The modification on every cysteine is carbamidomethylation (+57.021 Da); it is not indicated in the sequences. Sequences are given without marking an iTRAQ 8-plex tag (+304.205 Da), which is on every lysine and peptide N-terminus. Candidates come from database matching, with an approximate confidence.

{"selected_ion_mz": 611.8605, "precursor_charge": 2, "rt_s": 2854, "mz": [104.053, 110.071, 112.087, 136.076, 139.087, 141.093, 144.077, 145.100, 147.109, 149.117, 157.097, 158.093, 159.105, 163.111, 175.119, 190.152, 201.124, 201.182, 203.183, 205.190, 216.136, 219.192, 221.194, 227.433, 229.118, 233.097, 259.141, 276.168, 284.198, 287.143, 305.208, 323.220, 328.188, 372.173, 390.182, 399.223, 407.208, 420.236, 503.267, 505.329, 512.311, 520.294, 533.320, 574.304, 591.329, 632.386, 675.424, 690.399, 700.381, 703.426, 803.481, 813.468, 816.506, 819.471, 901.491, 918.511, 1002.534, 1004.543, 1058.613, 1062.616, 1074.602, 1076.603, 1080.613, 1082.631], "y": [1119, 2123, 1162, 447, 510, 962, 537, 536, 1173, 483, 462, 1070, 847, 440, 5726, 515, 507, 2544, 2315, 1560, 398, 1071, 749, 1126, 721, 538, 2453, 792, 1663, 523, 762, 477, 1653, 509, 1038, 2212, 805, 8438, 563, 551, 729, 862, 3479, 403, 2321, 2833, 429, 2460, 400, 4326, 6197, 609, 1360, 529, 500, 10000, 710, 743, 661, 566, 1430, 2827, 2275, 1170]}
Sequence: DIVALMTR
Match probability: 0.99
Also possible: none close
Modified residues: only the fixed ones; Molecular formula: C46[13C]7H95N14[15N]O15S; Mass error: +0.5 ppm; Explained intensity: 50%; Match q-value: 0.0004; Order taken from the database: none
Fragment matches:
420.236  b1
803.481  y7
175.119  y1
703.426  b4
533.320  b2
632.386  b3
690.399  y6
259.141  y2-NH3
591.329  y5
284.198  internal-IVA
816.506  b5
112.087  immonium R-NH3
104.053  immonium M
158.093  y1-NH3
390.182  y3-NH3
520.294  y4
407.208  y3
276.168  y2
503.267  y4-NH3
505.329  a2
233.097  internal-MT
574.304  y5-NH3

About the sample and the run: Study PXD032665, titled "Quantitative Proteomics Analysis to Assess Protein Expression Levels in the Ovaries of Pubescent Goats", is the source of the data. Source organism: Capra hircus. The sample: strain: Anhui white goat; material: ovary; itraq mix: prepubertal and pubertal ovaries. Digest: trypsin. The mass spectrometer used for acquisition was Q Exactive HF.